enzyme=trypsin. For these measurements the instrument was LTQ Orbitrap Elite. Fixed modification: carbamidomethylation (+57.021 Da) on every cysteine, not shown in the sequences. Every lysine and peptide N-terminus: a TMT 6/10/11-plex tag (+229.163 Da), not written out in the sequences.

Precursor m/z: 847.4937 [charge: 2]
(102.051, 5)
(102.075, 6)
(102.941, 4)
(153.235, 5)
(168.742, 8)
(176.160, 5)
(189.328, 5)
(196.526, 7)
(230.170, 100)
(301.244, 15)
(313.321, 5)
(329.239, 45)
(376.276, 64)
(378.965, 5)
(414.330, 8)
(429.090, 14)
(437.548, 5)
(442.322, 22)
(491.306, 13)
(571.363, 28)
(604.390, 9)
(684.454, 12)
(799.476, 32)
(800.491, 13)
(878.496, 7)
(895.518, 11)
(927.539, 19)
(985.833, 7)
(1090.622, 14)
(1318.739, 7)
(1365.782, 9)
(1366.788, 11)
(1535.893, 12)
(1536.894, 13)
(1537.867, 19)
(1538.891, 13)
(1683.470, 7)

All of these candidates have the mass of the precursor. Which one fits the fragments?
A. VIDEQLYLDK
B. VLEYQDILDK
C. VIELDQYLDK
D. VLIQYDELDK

Choose C, VIELDQYLDK. Match counts for b and y ions: 6 for A, 6 for B, 10 for C and 5 for D.

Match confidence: 99%
Peak identities: 376.28 = y1 | 491.31 = y2 | 604.39 = y3 | 895.52 = y5 | 329.24 = b1 | 442.32 = b2 | 571.36 = b3 | 684.45 = b4 | 799.48 = b5 | 927.54 = b6 | 878.50 = y5-NH3 | 301.24 = a1 | 414.33 = a2 | 230.17 = cleaved tag